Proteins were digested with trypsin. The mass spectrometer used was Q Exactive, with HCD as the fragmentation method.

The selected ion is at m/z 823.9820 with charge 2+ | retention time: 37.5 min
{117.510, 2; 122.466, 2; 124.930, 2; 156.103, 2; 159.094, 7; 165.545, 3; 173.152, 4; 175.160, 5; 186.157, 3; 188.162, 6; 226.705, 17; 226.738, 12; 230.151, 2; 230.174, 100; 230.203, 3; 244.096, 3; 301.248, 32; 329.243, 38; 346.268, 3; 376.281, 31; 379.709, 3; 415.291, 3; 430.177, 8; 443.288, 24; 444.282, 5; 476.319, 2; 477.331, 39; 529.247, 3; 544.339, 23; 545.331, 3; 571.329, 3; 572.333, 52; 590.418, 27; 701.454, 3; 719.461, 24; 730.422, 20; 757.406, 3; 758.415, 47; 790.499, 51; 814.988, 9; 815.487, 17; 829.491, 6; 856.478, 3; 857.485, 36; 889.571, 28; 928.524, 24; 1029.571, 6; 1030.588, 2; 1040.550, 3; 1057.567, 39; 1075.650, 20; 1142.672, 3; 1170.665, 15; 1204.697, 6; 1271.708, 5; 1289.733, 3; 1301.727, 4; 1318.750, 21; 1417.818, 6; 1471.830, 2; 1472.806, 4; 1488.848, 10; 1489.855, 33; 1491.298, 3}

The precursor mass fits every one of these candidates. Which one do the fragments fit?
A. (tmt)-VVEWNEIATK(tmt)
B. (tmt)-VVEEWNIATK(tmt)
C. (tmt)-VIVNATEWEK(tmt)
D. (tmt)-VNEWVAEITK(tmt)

D: (tmt)-VNEWVAEITK(tmt).

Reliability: high, 90%
Ions assigned: 159.094 = imm W, 230.174 = cleaved tag, 244.096 = int NE, 301.248 = a(1), 329.243 = b(1), 376.281 = y(1), 415.291 = a(2), 430.177 = int NEW, 443.288 = b(2), 477.331 = y(2), 529.247 = int NEWV, 544.339 = a(3), 572.333 = b(3), 590.418 = y(3), 701.454 = y(4)-H2O, 719.461 = y(4), 730.422 = a(4), 758.415 = b(4), 790.499 = y(5), 814.988 = precursor-H2O++, 815.487 = precursor-NH3++, 829.491 = a(5), 857.485 = b(5), 889.571 = y(6), 928.524 = b(6), 1029.571 = a(7), 1030.588 = a(7) 13C, 1040.550 = b(7)-NH3, 1057.567 = b(7), 1075.650 = y(7), 1204.697 = y(8), 1271.708 = b(9), 1318.750 = y(9)